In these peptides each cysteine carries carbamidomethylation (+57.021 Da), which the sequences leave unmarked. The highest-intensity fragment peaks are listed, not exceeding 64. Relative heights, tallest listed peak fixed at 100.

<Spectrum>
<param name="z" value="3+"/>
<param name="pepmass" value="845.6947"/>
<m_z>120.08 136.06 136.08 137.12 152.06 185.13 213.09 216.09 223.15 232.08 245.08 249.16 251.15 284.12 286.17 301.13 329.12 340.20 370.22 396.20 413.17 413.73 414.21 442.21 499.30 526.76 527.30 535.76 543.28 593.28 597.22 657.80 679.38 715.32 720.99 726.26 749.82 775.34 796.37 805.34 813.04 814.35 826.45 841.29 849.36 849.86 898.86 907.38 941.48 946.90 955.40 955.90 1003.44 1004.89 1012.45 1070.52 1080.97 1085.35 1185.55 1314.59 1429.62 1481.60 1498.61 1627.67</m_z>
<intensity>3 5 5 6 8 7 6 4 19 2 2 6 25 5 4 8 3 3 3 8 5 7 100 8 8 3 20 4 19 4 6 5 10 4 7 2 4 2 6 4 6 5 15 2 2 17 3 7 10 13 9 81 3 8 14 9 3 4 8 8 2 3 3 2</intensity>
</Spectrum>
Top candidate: IYHLPDAES(+79.97)DEDEDFK(+8.01)EQTR(+10.01), probability 0.95
Molecular formula: C92[13C]12H154N21[15N]6O44P
Calculated monoisotopic mass: 2534.0605 Da
Matched intensity: 79%
Protein: Septin-2 (SEPTIN2, Q15019)
Precursor neutral mass: 2534.062 Da
Stretches of unproven order: I1-H3, P5-S9, E17-Q18
Ions assigned: imm. F 120.08, imm. Y 136.08, y1+ 185.13, int(PD) 213.09, int(HL-CO) 223.15, int(DE) 245.08, a2+ 249.16, int(HL) 251.15, int(PDA) 284.12, y2+ 286.17, int(YH) 301.13, y5++ 340.20, b3-H2O+ 396.20, int(PDAE) 413.17, y6++ 413.73, b3+ 414.21, a4+ 499.30, y8-H2O++ 526.76, b4+ 527.30, y8++ 535.76, y4+ 543.28, y9++ 593.28, y10++ 657.80, y5+ 679.38, y11++ 715.32, y12-H3PO4++ 749.82, p-H3PO4+++ 813.04, y6+ 826.45, y14-H3PO4++ 849.86, y15-H3PO4++ 907.38, y7+ 941.48, y16-H3PO4++ 955.90, y16++ 1004.89, y8+ 1070.52, y18-H3PO4++ 1080.97, y9+ 1185.55, y10+ 1314.59, y11+ 1429.62, y13-H3PO4+ 1627.67

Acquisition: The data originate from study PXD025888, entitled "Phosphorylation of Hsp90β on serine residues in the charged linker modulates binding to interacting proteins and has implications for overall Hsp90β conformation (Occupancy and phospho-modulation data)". Sample source (organism): Homo sapiens. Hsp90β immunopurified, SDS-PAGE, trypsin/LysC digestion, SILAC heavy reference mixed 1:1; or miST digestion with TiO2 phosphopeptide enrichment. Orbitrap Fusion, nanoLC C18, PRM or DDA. Acquisition was done on Orbitrap Fusion.